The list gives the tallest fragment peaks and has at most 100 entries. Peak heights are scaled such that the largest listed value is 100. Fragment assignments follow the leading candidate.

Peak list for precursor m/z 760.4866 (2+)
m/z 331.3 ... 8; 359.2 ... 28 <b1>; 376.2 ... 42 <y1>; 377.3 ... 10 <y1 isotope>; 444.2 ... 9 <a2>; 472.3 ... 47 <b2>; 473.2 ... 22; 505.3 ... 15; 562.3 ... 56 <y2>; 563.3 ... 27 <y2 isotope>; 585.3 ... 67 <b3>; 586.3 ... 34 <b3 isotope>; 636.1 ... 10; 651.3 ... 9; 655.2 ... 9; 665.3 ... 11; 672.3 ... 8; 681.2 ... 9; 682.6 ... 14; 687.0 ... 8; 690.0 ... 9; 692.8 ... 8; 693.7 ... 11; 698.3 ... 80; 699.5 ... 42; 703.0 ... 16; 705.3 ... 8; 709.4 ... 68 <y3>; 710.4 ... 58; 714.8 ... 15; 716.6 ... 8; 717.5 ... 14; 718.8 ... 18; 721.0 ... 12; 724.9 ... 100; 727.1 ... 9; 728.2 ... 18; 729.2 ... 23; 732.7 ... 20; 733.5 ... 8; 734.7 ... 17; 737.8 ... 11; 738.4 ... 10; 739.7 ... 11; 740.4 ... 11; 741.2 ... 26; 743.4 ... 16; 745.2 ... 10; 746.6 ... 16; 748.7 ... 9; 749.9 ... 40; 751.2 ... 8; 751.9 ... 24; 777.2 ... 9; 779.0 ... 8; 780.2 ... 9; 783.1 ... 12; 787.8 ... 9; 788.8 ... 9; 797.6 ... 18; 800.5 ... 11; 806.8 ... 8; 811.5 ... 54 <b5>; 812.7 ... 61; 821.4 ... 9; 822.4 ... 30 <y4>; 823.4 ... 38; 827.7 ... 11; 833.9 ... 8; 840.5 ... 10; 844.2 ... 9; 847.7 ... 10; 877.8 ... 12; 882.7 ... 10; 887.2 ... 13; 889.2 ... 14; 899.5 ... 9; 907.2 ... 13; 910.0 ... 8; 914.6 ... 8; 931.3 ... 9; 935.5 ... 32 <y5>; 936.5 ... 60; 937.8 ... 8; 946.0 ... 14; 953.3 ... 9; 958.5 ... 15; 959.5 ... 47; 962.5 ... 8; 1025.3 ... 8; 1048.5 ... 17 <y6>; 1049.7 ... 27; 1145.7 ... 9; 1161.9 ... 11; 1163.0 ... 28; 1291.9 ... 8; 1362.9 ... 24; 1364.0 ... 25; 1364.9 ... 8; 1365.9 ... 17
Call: (tmt)-ELILLFWK(tmt) [secure]
Chemical formula: C71[13C]8H124N12[15N]2O15 | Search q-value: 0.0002 | Species: Homo sapiens | Observed mass: 1518.959 Da | Order not fixed by the main ion series: none

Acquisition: The sample material stems from Homo sapiens. Conditions of this sample: material: cells; health: high grade serous ovarian cancer; extract: acetyl-lysine peptide enrichment (acetylome); multiplexed conditions: cell line pairs (platinum-sensitive and resistant), carboplatin 8 h, 24 h or vehicle, plus bridge channel. The digest was prepared with trypsin. Acquired on Orbitrap Fusion with CID. The fragment scans are low resolution (about ±0.5 m/z).